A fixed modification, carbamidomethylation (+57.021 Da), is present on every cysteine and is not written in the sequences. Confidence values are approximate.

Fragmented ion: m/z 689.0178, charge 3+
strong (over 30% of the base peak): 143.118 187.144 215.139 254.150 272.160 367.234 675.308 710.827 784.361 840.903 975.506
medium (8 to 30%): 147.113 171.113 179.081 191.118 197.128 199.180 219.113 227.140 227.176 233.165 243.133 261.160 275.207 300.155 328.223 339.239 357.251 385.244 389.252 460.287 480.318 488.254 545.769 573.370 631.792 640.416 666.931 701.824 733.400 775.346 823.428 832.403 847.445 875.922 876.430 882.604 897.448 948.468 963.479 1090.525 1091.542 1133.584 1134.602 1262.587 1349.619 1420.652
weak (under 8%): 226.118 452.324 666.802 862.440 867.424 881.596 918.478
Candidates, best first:
1) GLTLLFASGDDGANCIANKK: very high
Theoretical neutral mass: 2064.0310 Da; Error: +0.3 ppm; Matched intensity: 77%; From protein: Tripeptidyl-peptidase 1 (NEMVEDRAFT_v1g242624, A7S3J9); Residues: 372-391; Organism: Nematostella vectensis; Order not shown by the fragments: G1-L2, G9-D10
Matched peaks:
y1 147.113
y2 275.207
y3 389.252
y4 460.287
y5 573.370
y6 733.400
y7 847.445
y8 918.478
y9²⁺ 488.254
y10²⁺ 545.769
y12 1262.587
y12²⁺ 631.792
y13 1349.619
y13²⁺ 675.308
y14 1420.652
y14²⁺ 710.827
y15²⁺ 784.361
y16²⁺ 840.903
y17²⁺ 897.448
b2 171.113
b3 272.160
b4 385.244
b10 975.506
y13-NH3²⁺ 666.802
y14-H2O²⁺ 701.824
b3-H2O 254.150
b4-H2O 367.234
b5-H2O 480.318
a2 143.118
a4 357.251
int LT-CO 187.144
int FA-CO 191.118
int LT-H2O 197.128
int LL-CO 199.180
int LT 215.139
int FA 219.113
int LL 227.176
int LF-CO 233.165
int LF 261.160
int LTL 328.223

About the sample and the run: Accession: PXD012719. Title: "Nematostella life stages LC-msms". The sample was prepared from Nematostella vectensis. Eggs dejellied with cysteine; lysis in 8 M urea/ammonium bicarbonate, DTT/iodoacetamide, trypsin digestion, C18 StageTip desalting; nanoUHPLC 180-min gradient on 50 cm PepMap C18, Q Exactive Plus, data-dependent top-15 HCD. The proteins underwent trypsin digestion. Fragmentation: HCD.